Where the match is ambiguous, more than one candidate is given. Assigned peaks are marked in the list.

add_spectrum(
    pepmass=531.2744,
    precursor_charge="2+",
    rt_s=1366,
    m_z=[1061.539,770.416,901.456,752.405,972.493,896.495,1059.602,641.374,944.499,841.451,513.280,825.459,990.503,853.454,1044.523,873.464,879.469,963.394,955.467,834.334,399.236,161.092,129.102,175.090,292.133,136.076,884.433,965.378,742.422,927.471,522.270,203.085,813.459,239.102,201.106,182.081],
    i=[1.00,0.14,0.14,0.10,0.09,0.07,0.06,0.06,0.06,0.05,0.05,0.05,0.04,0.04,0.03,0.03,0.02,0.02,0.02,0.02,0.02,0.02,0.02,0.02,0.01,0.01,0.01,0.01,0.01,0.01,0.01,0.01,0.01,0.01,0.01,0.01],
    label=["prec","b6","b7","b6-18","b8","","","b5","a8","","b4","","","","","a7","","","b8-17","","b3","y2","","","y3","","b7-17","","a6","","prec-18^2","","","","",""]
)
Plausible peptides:
  RELNKEMAA (99%)
Elemental formula: C43H76N14O15S; Mass error: +0.7 ppm; Share of listed intensity explained: 77%; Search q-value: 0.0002

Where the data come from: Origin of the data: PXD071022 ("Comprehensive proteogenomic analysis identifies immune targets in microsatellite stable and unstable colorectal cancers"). Material from Homo sapiens was analysed. Sample details: material: primary tumor tissue (large intestine); clinical group: colorectal adenocarcinoma; extract: HLA class I peptides (W6/32 immunoprecipitation). Protease treatment was omitted before the peptides were measured. Acquisition was done on Orbitrap Ascend.